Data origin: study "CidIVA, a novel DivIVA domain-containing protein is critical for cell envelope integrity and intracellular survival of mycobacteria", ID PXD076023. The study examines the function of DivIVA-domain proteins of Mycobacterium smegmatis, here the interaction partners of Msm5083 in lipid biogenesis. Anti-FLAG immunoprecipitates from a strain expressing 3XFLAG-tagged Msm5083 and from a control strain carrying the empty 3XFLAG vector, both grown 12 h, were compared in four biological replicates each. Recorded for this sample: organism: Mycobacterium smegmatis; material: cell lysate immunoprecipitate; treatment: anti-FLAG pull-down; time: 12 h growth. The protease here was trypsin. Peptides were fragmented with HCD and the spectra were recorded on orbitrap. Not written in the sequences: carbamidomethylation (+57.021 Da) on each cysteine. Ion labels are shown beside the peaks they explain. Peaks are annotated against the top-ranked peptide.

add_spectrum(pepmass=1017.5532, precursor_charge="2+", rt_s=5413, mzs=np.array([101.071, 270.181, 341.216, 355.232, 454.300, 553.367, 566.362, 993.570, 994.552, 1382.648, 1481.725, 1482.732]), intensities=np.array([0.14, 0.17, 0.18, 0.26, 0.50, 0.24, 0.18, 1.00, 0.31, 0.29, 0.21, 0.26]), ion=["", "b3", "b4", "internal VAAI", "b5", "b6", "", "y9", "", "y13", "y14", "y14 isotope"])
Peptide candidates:
* VVAAIVVGDGCPPPTLEALR, 0.90
Mods: only the fixed ones
Calculated mass: 2033.0979 Da
Precursor mass error: -3.0 ppm
Backbone bonds with an ion: 6 of 19
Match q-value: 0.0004